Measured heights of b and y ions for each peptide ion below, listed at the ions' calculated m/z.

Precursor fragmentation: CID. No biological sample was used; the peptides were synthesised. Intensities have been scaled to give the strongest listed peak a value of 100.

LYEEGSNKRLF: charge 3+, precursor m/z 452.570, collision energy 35
pic 166.086 / 3 "y(1)"
pic 218.139 / 1 "y(3)++"
pic 277.155 / 8 "b(2)"
pic 279.170 / 1 "y(2)"
pic 282.187 / 1 "y(4)++"
pic 339.208 / 2 "y(5)++"
pic 382.724 / 1 "y(6)++"
pic 406.197 / 1 "b(3)"
pic 411.235 / 5 "y(7)++"
pic 435.271 / 3 "y(3)"
pic 461.219 / 1 "b(8)++"
pic 475.756 / 5 "y(8)++"
pic 535.240 / 1 "b(4)"
pic 539.270 / 1 "b(9)++"
pic 540.278 / 100 "y(9)++"
pic 563.366 / 1 "y(4)"
pic 592.261 / 1 "b(5)"
pic 595.812 / 2 "b(10)++"
pic 621.809 / 30 "y(10)++"
pic 677.409 / 1 "y(5)"
pic 679.293 / 1 "b(6)"
pic 764.441 / 1 "y(6)"
pic 793.336 / 1 "b(7)"
pic 821.463 / 1 "y(7)"
pic 950.505 / 1 "y(8)"

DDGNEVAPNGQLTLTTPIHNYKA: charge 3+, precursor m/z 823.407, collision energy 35
pic 231.061 / 1 "b(2)"
pic 248.132 / 1 "y(4)++"
pic 288.083 / 1 "b(3)"
pic 373.203 / 1 "y(6)++"
pic 381.213 / 1 "y(3)"
pic 402.126 / 2 "b(4)"
pic 421.730 / 1 "y(7)++"
pic 472.253 / 1 "y(8)++"
pic 495.256 / 1 "y(4)"
pic 531.168 / 7 "b(5)"
pic 579.319 / 2 "y(10)++"
pic 630.237 / 9 "b(6)"
pic 632.315 / 1 "y(5)"
pic 686.385 / 2 "y(12)++"
pic 701.274 / 8 "b(7)"
pic 745.399 / 3 "y(6)"
pic 750.414 / 5 "y(13)++"
pic 778.925 / 18 "y(14)++"
pic 798.326 / 2 "b(8)"
pic 835.947 / 1 "y(15)++"
pic 842.452 / 2 "y(7)"
pic 884.473 / 76 "y(16)++"
pic 912.369 / 2 "b(9)"
pic 919.992 / 100 "y(17)++"
pic 943.500 / 2 "y(8)"
pic 969.526 / 49 "y(18)++"
pic 987.482 / 2 "b(19)++"
pic 1034.047 / 11 "y(19)++"
pic 1044.503 / 3 "b(20)++"
pic 1044.547 / 3 "y(9)"
pic 1091.069 / 1 "y(20)++"
pic 1097.449 / 1 "b(11)"
pic 1119.579 / 2 "y(21)++"
pic 1126.035 / 4 "b(21)++"
pic 1157.631 / 1 "y(10)"
pic 1210.533 / 1 "b(12)"
pic 1258.679 / 1 "y(11)"
pic 1311.581 / 1 "b(13)"
pic 1371.763 / 1 "y(12)"
pic 1424.665 / 1 "b(14)"
pic 1499.822 / 1 "y(13)"
pic 1525.713 / 1 "b(15)"
pic 1556.843 / 1 "y(14)"
pic 1626.761 / 1 "b(16)"
pic 1723.813 / 1 "b(17)"
pic 1767.939 / 1 "y(16)"

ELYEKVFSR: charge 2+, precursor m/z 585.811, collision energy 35
pic 175.119 / 3 "y(1)"
pic 243.134 / 9 "b(2)"
pic 262.151 / 11 "y(2)"
pic 318.695 / 9 "y(5)++"
pic 332.171 / 1 "b(5)++"
pic 381.705 / 1 "b(6)++"
pic 383.216 / 4 "y(6)++"
pic 406.197 / 4 "b(3)"
pic 409.219 / 73 "y(3)"
pic 455.239 / 1 "b(7)++"
pic 464.748 / 100 "y(7)++"
pic 498.755 / 1 "b(8)++"
pic 508.288 / 87 "y(4)"
pic 521.290 / 51 "y(8)++"
pic 535.240 / 6 "b(4)"
pic 636.383 / 74 "y(5)"
pic 663.335 / 3 "b(5)"
pic 762.403 / 10 "b(6)"
pic 765.425 / 47 "y(6)"
pic 909.472 / 3 "b(7)"
pic 928.489 / 37 "y(7)"
pic 996.504 / 2 "b(8)"
pic 1041.573 / 1 "y(8)"

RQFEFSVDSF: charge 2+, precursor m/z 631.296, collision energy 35
pic 253.118 / 13 "y(2)"
pic 285.167 / 1 "b(2)"
pic 354.677 / 1 "b(5)++"
pic 368.145 / 15 "y(3)"
pic 432.235 / 4 "b(3)"
pic 447.727 / 4 "b(7)++"
pic 467.214 / 6 "y(4)"
pic 505.241 / 7 "b(8)++"
pic 548.757 / 100 "b(9)++"
pic 554.246 / 11 "y(5)"
pic 561.278 / 15 "b(4)"
pic 701.314 / 9 "y(6)"
pic 708.346 / 22 "b(5)"
pic 795.378 / 15 "b(6)"
pic 830.357 / 3 "y(7)"
pic 894.447 / 50 "b(7)"
pic 977.425 / 2 "y(8)"
pic 1009.474 / 26 "b(8)"
pic 1096.506 / 17 "b(9)"
pic 1105.484 / 1 "y(9)"

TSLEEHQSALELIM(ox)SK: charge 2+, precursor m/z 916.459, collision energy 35
pic 302.171 / 1 "b(3)"
pic 381.180 / 43 "y(3)"
pic 431.214 / 6 "b(4)"
pic 492.225 / 1 "b(9)++"
pic 494.264 / 22 "y(4)"
pic 504.276 / 1 "y(9)++"
pic 548.767 / 1 "b(10)++"
pic 560.256 / 7 "b(5)"
pic 568.305 / 2 "y(10)++"
pic 607.348 / 48 "y(5)"
pic 613.288 / 12 "b(11)++"
pic 636.834 / 25 "y(11)++"
pic 669.830 / 35 "b(12)++"
pic 697.315 / 43 "b(6)"
pic 701.356 / 18 "y(12)++"
pic 726.372 / 5 "b(13)++"
pic 736.391 / 45 "y(6)"
pic 765.877 / 18 "y(13)++"
pic 799.890 / 6 "b(14)++"
pic 822.419 / 24 "y(14)++"
pic 825.374 / 83 "b(7)"
pic 843.406 / 7 "b(15)++"
pic 849.475 / 39 "y(7)"
pic 865.935 / 9 "y(15)++"
pic 920.512 / 4 "y(8)"
pic 983.443 / 27 "b(9)"
pic 1007.544 / 100 "y(9)"
pic 1096.527 / 53 "b(10)"
pic 1135.603 / 55 "y(10)"
pic 1225.570 / 73 "b(11)"
pic 1272.662 / 58 "y(11)"
pic 1338.654 / 62 "b(12)"
pic 1401.704 / 19 "y(12)"
pic 1451.738 / 78 "b(13)"
pic 1530.747 / 6 "y(13)"
pic 1598.773 / 19 "b(14)"
pic 1643.831 / 1 "y(14)"
pic 1685.805 / 2 "b(15)"
pic 1730.863 / 1 "y(15)"

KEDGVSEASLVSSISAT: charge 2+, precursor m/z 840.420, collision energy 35
pic 258.145 / 1 "b(2)"
pic 278.135 / 2 "y(3)"
pic 373.172 / 5 "b(3)"
pic 391.219 / 2 "y(4)"
pic 430.193 / 1 "b(4)"
pic 452.206 / 1 "b(9)++"
pic 478.251 / 4 "y(5)"
pic 508.748 / 1 "b(10)++"
pic 529.262 / 21 "b(5)"
pic 558.283 / 4 "b(11)++"
pic 565.283 / 19 "y(6)"
pic 601.799 / 1 "b(12)++"
pic 616.294 / 8 "b(6)"
pic 645.315 / 3 "b(13)++"
pic 664.351 / 21 "y(7)"
pic 701.857 / 7 "b(14)++"
pic 745.336 / 46 "b(7)"
pic 745.373 / 46 "b(15)++"
pic 777.435 / 10 "y(8)"
pic 780.891 / 29 "b(16)++"
pic 816.373 / 26 "b(8)"
pic 864.467 / 8 "y(9)"
pic 903.405 / 19 "b(9)"
pic 935.504 / 7 "y(10)"
pic 1016.490 / 41 "b(10)"
pic 1064.547 / 3 "y(11)"
pic 1115.558 / 100 "b(11)"
pic 1151.579 / 11 "y(12)"
pic 1202.590 / 19 "b(12)"
pic 1250.647 / 1 "y(13)"
pic 1289.622 / 11 "b(13)"
pic 1307.669 / 1 "y(14)"
pic 1402.706 / 38 "b(14)"
pic 1422.696 / 1 "y(15)"
pic 1489.738 / 7 "b(15)"
pic 1551.738 / 1 "y(16)"
pic 1560.775 / 1 "b(16)"

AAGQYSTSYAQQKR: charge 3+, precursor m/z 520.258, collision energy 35
pic 152.111 / 1 "y(2)++"
pic 175.119 / 1 "y(1)"
pic 200.103 / 1 "b(3)"
pic 216.140 / 1 "y(3)++"
pic 280.169 / 1 "y(4)++"
pic 303.214 / 1 "y(2)"
pic 315.688 / 1 "y(5)++"
pic 328.162 / 2 "b(4)"
pic 397.219 / 1 "y(6)++"
pic 431.272 / 1 "y(3)"
pic 440.735 / 1 "y(7)++"
pic 491.225 / 5 "b(5)"
pic 491.259 / 5 "y(8)++"
pic 534.775 / 10 "y(9)++"
pic 559.331 / 1 "y(4)"
pic 578.257 / 1 "b(6)"
pic 616.307 / 39 "y(10)++"
pic 630.368 / 1 "y(5)"
pic 679.305 / 1 "b(7)"
pic 680.336 / 4 "y(11)++"
pic 692.828 / 1 "b(13)++"
pic 708.847 / 100 "y(12)++"
pic 744.365 / 8 "y(13)++"
pic 766.337 / 1 "b(8)"
pic 793.432 / 1 "y(6)"
pic 880.464 / 1 "y(7)"
pic 929.400 / 1 "b(9)"
pic 1068.543 / 1 "y(9)"
pic 1231.607 / 1 "y(10)"

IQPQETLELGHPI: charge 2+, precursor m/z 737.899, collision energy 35
pic 229.155 / 1 "y(2)"
pic 242.150 / 5 "b(2)"
pic 333.184 / 1 "y(6)++"
pic 339.203 / 1 "b(3)"
pic 366.214 / 1 "y(3)"
pic 423.235 / 2 "y(4)"
pic 440.250 / 1 "y(8)++"
pic 467.261 / 1 "b(4)"
pic 536.319 / 3 "y(5)"
pic 596.304 / 1 "b(5)"
pic 617.327 / 100 "y(11)++"
pic 665.362 / 2 "y(6)"
pic 672.351 / 1 "b(12)++"
pic 697.352 / 1 "b(6)"
pic 778.446 / 1 "y(7)"
pic 810.436 / 1 "b(7)"
pic 879.493 / 2 "y(8)"
pic 939.478 / 2 "b(8)"
pic 1008.536 / 1 "y(9)"
pic 1052.562 / 2 "b(9)"
pic 1109.584 / 1 "b(10)"
pic 1136.595 / 1 "y(10)"
pic 1233.647 / 35 "y(11)"
pic 1246.643 / 2 "b(11)"
pic 1343.695 / 1 "b(12)"
pic 1361.706 / 1 "y(12)"

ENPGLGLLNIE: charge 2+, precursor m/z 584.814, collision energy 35
pic 244.093 / 5 "b(2)"
pic 261.145 / 13 "y(2)"
pic 341.146 / 4 "b(3)"
pic 375.187 / 17 "y(3)"
pic 398.167 / 5 "b(4)"
pic 488.271 / 65 "y(4)"
pic 511.251 / 100 "b(5)"
pic 568.273 / 10 "b(6)"
pic 601.356 / 9 "y(5)"
pic 658.377 / 67 "y(6)"
pic 681.357 / 55 "b(7)"
pic 771.461 / 8 "y(7)"
pic 794.441 / 27 "b(8)"
pic 828.483 / 1 "y(8)"
pic 908.484 / 26 "b(9)"
pic 925.535 / 21 "y(9)"
pic 1021.568 / 31 "b(10)"

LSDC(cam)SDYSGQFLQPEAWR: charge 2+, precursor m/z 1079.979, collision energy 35
pic 361.198 / 2 "y(2)"
pic 432.235 / 6 "y(3)"
pic 476.181 / 1 "b(4)"
pic 561.278 / 1 "y(4)"
pic 563.213 / 1 "b(5)"
pic 616.315 / 1 "y(10)++"
pic 658.331 / 100 "y(5)"
pic 678.240 / 2 "b(6)"
pic 741.362 / 1 "y(12)++"
pic 786.389 / 30 "y(6)"
pic 841.303 / 4 "b(7)"
pic 842.392 / 2 "y(14)++"
pic 899.473 / 11 "y(7)"
pic 922.407 / 2 "y(15)++"
pic 928.335 / 3 "b(8)"
pic 979.921 / 1 "y(16)++"
pic 985.357 / 1 "b(9)"
pic 1023.437 / 1 "y(17)++"
pic 1046.542 / 14 "y(8)"
pic 1113.415 / 5 "b(10)"
pic 1174.600 / 3 "y(9)"
pic 1231.622 / 10 "y(10)"
pic 1260.484 / 5 "b(11)"
pic 1318.654 / 11 "y(11)"
pic 1373.568 / 14 "b(12)"
pic 1481.717 / 4 "y(12)"
pic 1501.626 / 42 "b(13)"
pic 1596.744 / 2 "y(13)"
pic 1598.679 / 1 "b(14)"
pic 1683.776 / 1 "y(14)"
pic 1727.722 / 2 "b(15)"
pic 1798.759 / 2 "b(16)"
pic 1843.807 / 1 "y(15)"
pic 1984.838 / 2 "b(17)"

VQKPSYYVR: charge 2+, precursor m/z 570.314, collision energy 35
pic 175.119 / 1 "y(1)"
pic 227.145 / 1 "b(4)++"
pic 228.134 / 18 "b(2)"
pic 274.187 / 1 "y(2)"
pic 344.177 / 1 "y(5)++"
pic 352.192 / 1 "b(6)++"
pic 356.229 / 2 "b(3)"
pic 392.703 / 1 "y(6)++"
pic 433.724 / 1 "b(7)++"
pic 437.251 / 1 "y(3)"
pic 453.282 / 1 "b(4)"
pic 456.751 / 43 "y(7)++"
pic 483.258 / 1 "b(8)++"
pic 520.780 / 3 "y(8)++"
pic 540.314 / 1 "b(5)"
pic 600.314 / 1 "y(4)"
pic 687.346 / 2 "y(5)"
pic 703.377 / 1 "b(6)"
pic 784.399 / 100 "y(6)"
pic 866.441 / 1 "b(7)"
pic 912.494 / 25 "y(7)"
pic 965.509 / 1 "b(8)"
pic 1040.552 / 1 "y(8)"